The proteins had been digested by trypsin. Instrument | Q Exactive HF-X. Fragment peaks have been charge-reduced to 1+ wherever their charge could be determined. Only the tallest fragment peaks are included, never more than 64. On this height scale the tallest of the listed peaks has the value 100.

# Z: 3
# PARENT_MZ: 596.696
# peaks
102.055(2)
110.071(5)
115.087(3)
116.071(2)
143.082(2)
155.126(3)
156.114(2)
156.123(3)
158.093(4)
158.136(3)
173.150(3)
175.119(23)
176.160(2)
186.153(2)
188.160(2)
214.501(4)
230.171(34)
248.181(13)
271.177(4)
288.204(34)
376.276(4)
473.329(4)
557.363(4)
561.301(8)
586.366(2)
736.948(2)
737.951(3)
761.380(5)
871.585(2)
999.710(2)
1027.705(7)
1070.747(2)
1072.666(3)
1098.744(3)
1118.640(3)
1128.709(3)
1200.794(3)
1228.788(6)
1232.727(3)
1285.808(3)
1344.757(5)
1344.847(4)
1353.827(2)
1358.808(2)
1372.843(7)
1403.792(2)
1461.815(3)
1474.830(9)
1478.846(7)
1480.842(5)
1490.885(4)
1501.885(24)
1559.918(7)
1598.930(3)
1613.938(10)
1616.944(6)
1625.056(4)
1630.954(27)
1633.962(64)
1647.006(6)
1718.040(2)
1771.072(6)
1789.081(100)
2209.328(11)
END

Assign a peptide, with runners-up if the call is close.
AAGK[TMT6plex]LK[TMT6plex]AEGSEIR (99%)

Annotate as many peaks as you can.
{"102.055": "imm(E)", "115.087": "a(2)+", "143.082": "b(2)+", "158.093": "y(1)-NH3+", "175.119": "y(1)+", "230.171": "whole tag", "271.177": "y(2)-NH3+", "288.204": "y(2)+", "557.363": "b(4)+", "561.301": "y(5)+", "761.380": "y(7)+", "999.710": "a(6)+", "1027.705": "b(6)+", "1070.747": "a(7)+", "1098.744": "b(7)+", "1118.640": "y(8)+", "1353.827": "b(10)-H2O+"}

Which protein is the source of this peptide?
Protein disulfide-isomerase (P4HB, P07237), residues 66 to 78.

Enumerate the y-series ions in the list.
y1, y2, y5, y7 and y8.

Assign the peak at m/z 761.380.
m/z 761.380 is y(7)+: the last 7 residues (AEGSEIR), charge 1+.

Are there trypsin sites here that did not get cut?
Number missed: 2, directly after K4 and K6.